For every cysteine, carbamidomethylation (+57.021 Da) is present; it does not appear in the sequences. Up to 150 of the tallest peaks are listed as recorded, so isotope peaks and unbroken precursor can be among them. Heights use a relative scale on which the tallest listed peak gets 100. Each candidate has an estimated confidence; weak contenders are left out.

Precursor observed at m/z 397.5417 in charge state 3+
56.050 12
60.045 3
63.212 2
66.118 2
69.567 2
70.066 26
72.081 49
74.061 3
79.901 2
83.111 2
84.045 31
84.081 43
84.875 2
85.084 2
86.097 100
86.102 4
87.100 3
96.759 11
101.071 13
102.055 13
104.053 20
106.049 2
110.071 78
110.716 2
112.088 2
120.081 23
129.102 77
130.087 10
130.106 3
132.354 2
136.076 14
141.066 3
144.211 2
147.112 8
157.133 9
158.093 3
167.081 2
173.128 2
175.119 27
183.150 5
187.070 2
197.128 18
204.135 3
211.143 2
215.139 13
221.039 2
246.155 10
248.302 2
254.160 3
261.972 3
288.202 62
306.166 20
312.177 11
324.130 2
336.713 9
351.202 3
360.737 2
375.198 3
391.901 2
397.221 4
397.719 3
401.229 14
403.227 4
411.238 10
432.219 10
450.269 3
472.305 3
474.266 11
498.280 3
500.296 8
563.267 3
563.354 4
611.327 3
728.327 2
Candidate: RPFVQMGEAR (0.99)
Calculated monoisotopic mass: 1189.6026 Da
Mass error: +0.6 ppm
Cleavages seen: 8 of 9
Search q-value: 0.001
Observed mass: 1189.603 Da
Stretches of unproven order: R1-P2
Interpreted peaks: 70.066 -> imm P, 72.081 -> imm V, 84.045 -> imm E-H2O, 101.071 -> imm Q, 102.055 -> imm E, 104.053 -> imm M, 112.088 -> imm R-NH3, 120.081 -> imm F, 158.093 -> y1-NH3, 175.119 -> y1, 246.155 -> y2, 254.160 -> b2, 306.166 -> b5-NH3²⁺, 375.198 -> y3, 401.229 -> b3, 432.219 -> y4, 472.305 -> a4, 500.296 -> b4, 563.267 -> y5, 611.327 -> b5-NH3

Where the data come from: The sample analysed here came from Trichoplax sp. H2. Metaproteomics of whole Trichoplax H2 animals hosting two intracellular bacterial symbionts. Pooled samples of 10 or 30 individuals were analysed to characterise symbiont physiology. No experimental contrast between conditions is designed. Conditions of this sample: material: whole animals. The peptides come from proteins digested with trypsin. Fragmentation by HCD; spectra measured on Q Exactive.